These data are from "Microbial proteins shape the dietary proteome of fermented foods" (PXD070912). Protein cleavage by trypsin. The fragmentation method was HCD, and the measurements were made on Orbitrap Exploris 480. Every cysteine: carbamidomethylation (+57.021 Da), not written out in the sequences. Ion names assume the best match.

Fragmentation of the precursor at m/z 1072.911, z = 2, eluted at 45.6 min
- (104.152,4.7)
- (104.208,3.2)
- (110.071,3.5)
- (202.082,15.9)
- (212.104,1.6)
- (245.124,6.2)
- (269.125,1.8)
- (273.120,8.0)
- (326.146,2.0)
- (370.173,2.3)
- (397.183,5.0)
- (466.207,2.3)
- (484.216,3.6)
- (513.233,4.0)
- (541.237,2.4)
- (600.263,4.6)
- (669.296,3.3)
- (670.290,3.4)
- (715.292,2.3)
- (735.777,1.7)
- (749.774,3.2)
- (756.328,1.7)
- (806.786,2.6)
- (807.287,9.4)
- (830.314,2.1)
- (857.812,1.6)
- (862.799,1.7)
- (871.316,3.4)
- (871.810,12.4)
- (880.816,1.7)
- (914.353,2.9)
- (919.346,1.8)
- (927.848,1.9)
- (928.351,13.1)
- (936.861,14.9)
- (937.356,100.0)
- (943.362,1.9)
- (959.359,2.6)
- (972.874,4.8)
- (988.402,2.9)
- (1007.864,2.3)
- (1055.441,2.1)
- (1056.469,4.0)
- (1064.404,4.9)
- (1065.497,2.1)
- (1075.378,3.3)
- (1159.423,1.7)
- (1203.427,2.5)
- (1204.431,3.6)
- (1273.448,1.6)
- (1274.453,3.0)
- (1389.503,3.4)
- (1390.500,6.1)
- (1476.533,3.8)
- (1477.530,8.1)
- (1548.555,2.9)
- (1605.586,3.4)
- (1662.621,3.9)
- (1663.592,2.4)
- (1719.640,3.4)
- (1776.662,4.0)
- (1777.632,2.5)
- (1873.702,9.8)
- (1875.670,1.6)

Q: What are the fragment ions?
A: y4 at 513.233; y5 at 600.263; y6 at 715.292; y7 at 830.314; y8 at 959.359; y10 at 1203.427; y12 at 1389.503; y13 at 1476.533; y19²⁺ at 936.861; b3 at 202.082; b4 at 273.120; b5 at 370.173; b7 at 484.216; b8 at 541.237; b10 at 669.296; b11 at 756.328; y19-H2O²⁺ at 927.848; b7-H2O at 466.207; a4 at 245.124; parent-NH3²⁺ at 1064.404; internal PGG at 212.104; internal PGGG at 269.125; internal PGGGG at 326.146; internal PGGGGA at 397.183; imm H at 110.071; y10 iso1 at 1204.431

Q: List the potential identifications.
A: SGGAPGGGGASGEEDEDDSHDEL
Match confidence: 99%

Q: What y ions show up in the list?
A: y4, y5, y6, y7, y8, y10, y12, y13 and y19.